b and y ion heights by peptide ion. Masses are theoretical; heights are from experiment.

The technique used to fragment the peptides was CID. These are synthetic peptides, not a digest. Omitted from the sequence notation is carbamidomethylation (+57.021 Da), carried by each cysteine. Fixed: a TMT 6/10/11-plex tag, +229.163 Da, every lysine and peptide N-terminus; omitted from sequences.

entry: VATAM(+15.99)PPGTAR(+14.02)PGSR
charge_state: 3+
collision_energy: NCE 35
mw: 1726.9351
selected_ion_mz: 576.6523
mz_array: [175.12,293.67,319.17,329.24,379.72,400.28,416.23,456.75,501.32,505.28,572.36,586.34,614.32,656.87,657.38,664.84,700.36,705.39,719.40,733.90,758.43,777.42,815.45,816.45,912.50,913.50,970.52,1009.55,1071.57,1142.61]
intensity_array: [6,3,3,38,3,18,92,10,31,44,1,2,12,100,46,18,52,18,77,5,4,42,5,4,4,4,2,7,2,2]
ann: ["y1+","y5++","y3+","b1+","y7++","b2+","y4+","y9++","b3+","y10++","b4+","y5+","y12++","b11++","y6+","y13++","y14++","b12++","b5+","b13++","y7+","b14++","y8+","b6+","y9+","b7+","b8+","y10+","b9+","b10+"]

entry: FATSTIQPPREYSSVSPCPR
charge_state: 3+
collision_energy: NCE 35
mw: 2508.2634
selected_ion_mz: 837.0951
mz_array: [272.17,358.18,377.24,401.70,432.20,445.21,448.28,529.26,549.32,591.27,616.29,636.36,664.88,669.32,715.36,717.84,729.40,737.40,766.37,802.39,810.93,850.49,854.45,886.94,889.42,897.96,937.46,947.50,978.55,980.98,991.02,1031.50,1039.54,1052.48,1067.02,1075.60,1119.56,1168.08,1172.65,1181.53,1328.75]
intensity_array: [8,8,35,4,4,4,19,15,23,12,23,15,19,8,35,19,35,50,65,46,19,27,31,19,38,27,31,31,85,23,100,92,8,42,88,12,42,46,8,23,4]
ann: ["y2+","y6++","b1+","y7++","y3+","y8++","b2+","y4+","b3+","y10++","y5+","b4+","b10++","y11++","y6+","y12++","b11++","b5+","y13++","y7+","b12++","b6+","b13++","y15++","y8+","b14++","y16++","b15++","b7+","y17++","b16++","y18++","b17++","y9+","y19++","b8+","b18++","b19++","b9+","y10+","b10+"]

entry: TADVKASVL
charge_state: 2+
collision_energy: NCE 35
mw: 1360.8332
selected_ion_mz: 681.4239
mz_array: [331.22,402.26,487.31,516.32,517.28,522.83,566.34,616.35,746.50,845.57,960.59,973.61,1031.63,1044.65,1131.68]
intensity_array: [7,5,27,5,77,22,88,100,10,62,8,2,11,1,1]
ann: ["b1+","b2+","b5++","y8++","b3+","b6++","b7++","b4+","y5+","y6+","y7+","b5+","y8+","b6+","b7+"]

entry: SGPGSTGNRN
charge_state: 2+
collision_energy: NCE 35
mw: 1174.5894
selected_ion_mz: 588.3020
mz_array: [289.16,317.20,374.22,401.69,403.20,460.23,471.28,522.28,528.30,561.27,615.33,648.31,705.33,716.38,773.40,802.38,859.40,887.44]
intensity_array: [11,29,21,4,3,3,3,100,19,14,24,1,1,19,10,24,31,21]
ann: ["y2+","b1+","b2+","y8++","y3+","y4+","b3+","b9++","b4+","y5+","b5+","y6+","y7+","b6+","b7+","y8+","y9+","b8+"]

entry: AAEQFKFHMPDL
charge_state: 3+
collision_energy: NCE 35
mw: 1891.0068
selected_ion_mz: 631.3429
mz_array: [247.13,301.21,344.18,372.24,475.22,501.29,558.81,567.34,612.28,640.87,696.37,709.40,759.35,760.89,774.92,776.41,796.41,823.45]
intensity_array: [2,1,23,3,11,8,9,24,5,25,5,69,4,9,100,28,1,2]
ann: ["y2+","b1+","y3+","b2+","y4+","b3+","y7++","b6++","y5+","b7++","y9++","b8++","y6+","y10++","b9++","b5+","y11++","b10++"]

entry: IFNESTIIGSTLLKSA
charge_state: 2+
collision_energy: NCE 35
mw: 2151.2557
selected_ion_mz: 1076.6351
mz_array: [343.25,490.32,534.34,604.37,647.43,710.43,733.41,760.51,774.96,820.44,831.98,861.56,905.51,921.49,948.59,988.60,1005.61,1032.11,1034.57,1118.70,1147.66,1204.68,1231.78,1291.71,1332.83,1392.76,1419.86,1505.84,1548.90,1618.93,1662.95,1810.02]
intensity_array: [2,18,18,17,18,2,40,13,5,22,2,23,12,35,23,92,90,100,58,63,65,18,22,10,20,7,42,8,17,17,32,2]
ann: ["b1+","b2+","y3+","b3+","y4+","y12++","b4+","y5+","y13++","b5+","y14++","y6+","y15++","b6+","y7+","b14++","y8+","b15++","b7+","y9+","b8+","b9+","y10+","b10+","y11+","b11+","y12+","b12+","y13+","b13+","y14+","y15+"]

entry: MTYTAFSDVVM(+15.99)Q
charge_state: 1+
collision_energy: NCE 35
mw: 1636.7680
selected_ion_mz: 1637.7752
mz_array: [625.32,726.37,797.41,944.47,1013.46,1031.51,1146.53,1245.60,1344.67,1491.71]
intensity_array: [5,10,19,26,2,14,87,79,100,36]
ann: ["b3+","b4+","b5+","b6+","y9+","b7+","b8+","b9+","b10+","b11+"]

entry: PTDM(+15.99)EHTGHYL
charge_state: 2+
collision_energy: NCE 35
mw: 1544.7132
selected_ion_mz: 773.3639
mz_array: [432.22,489.25,529.24,543.30,557.76,590.29,626.28,690.33,707.82,727.35,819.38,956.43,1003.43,1057.48,1114.50]
intensity_array: [6,6,3,35,3,12,82,3,100,12,9,18,18,6,9]
ann: ["y3+","y4+","b7++","b3+","b8++","y5+","b9++","b4+","b10++","y6+","b5+","b6+","y8+","b7+","b8+"]

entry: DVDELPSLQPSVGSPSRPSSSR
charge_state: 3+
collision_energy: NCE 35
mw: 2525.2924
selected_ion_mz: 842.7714
mz_array: [345.20,388.70,436.22,437.23,444.27,480.75,533.27,558.79,559.29,650.83,688.34,689.37,714.86,771.41,776.40,801.42,814.92,863.45,873.45,898.47,919.99,960.49,984.51,985.50,997.52,1017.51,1042.02,1046.05,1089.57,1091.56,1098.59,1133.08,1176.60,1226.65,1300.66,1428.72,1509.80]
intensity_array: [12,1,2,4,8,1,25,5,61,32,44,11,5,10,10,70,36,32,5,5,49,5,100,21,30,6,19,1,4,36,12,2,25,26,11,1,1]
ann: ["b1+","y7++","y4+","y8++","b2+","y9++","y5+","y11++","b3+","y13++","b4+","y6+","y14++","y15++","y7+","b5+","y16++","y17++","y8+","b6+","y18++","y9+","y19++","b7+","b17++","y10+","y20++","b18++","b19++","y21++","b8+","b20++","b21++","b9+","y13+","y14+","b12+"]

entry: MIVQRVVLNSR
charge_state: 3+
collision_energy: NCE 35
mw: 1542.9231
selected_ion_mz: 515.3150
mz_array: [175.12,245.14,262.15,344.21,361.21,376.19,422.26,429.27,474.29,478.80,486.29,489.28,528.33,535.83,573.36,584.88,588.35,592.37,641.90,685.41,687.41,701.42,843.52]
intensity_array: [15,6,6,5,19,36,19,72,62,21,17,73,43,10,73,66,72,40,68,100,89,22,2]
ann: ["y1+","y4++","y2+","y6++","b1+","y3+","y7++","b5++","b2+","b6++","y8++","y4+","b7++","y9++","b3+","b8++","y5+","y10++","b9++","b10++","y6+","b4+","y7+"]